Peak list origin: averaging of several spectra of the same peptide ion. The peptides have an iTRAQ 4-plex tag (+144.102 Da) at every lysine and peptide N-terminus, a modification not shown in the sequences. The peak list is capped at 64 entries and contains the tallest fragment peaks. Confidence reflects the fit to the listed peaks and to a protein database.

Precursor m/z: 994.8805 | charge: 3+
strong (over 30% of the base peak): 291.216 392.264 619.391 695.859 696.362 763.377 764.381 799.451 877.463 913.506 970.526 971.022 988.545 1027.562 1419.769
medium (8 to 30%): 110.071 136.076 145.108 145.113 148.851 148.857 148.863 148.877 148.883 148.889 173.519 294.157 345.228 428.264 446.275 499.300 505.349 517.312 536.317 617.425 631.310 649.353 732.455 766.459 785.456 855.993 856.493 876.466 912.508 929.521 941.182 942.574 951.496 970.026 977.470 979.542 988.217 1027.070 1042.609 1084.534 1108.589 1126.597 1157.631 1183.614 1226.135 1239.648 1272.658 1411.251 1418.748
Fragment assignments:
mz,ion
136.076,immonium Y
145.108,intact tag
291.216,y(1)
345.228,b(2)
392.264,y(2)
505.349,y(3)
617.425,b(3)
619.391,y(4)
732.455,b(4)
766.459,y(5)
799.451,b(10)++
855.993,b(11)++
856.493,b(11)++ isotope
913.506,b(12)++
929.521,y(6)
971.022,b(13)++
1027.562,b(14)++
1042.609,y(7)
1157.631,y(8)
1183.614,y(17)++
1239.648,b(17)++
1272.658,y(9)
Suggested sequence: SLKDYNSTQKLDDIYFNITK
ID confidence: confident
Theoretical neutral mass: 2981.6197 Da
Matched intensity: 42%
Bonds covered: 13 of 19

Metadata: Biological source: Plasmodium falciparum. Fragmentation | HCD.